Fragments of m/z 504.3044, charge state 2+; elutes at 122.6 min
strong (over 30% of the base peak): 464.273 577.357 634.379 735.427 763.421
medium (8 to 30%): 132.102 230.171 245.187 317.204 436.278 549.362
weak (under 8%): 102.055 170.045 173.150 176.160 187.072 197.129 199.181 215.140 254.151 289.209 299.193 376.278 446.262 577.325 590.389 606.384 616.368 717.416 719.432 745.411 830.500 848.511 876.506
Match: (+229.16)-SFLGELI, probability 0.99
Modified residues: a TMT 6/10/11-plex tag on the N-terminus | Molecular formula: C45[13C]4H79N8[15N]O13 | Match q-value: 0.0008 | Taxon: Desulfitobacterium hafniense | Precursor neutral mass: 1006.594 Da
Annotation: 102.055 imm E, 132.102 y1, 187.072 int GE, 230.171 intact tag, 245.187 y2, 289.209 a1, 317.204 b1, 436.278 a2, 446.262 b2-H2O, 464.273 b2, 549.362 a3, 577.357 b3, 606.384 a4, 616.368 b4-H2O, 634.379 b4, 735.427 a5, 745.411 b5-H2O, 763.421 b5, 848.511 a6, 876.506 b6

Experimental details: The sample analysed here came from Desulfitobacterium hafniense DCB-2. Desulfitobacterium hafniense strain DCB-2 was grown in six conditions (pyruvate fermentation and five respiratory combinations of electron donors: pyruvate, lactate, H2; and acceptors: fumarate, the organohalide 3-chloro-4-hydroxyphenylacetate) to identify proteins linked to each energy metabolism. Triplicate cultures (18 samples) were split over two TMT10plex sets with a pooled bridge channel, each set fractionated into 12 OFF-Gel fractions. The digestion used trypsin. Acquired on Orbitrap Fusion Lumos with HCD.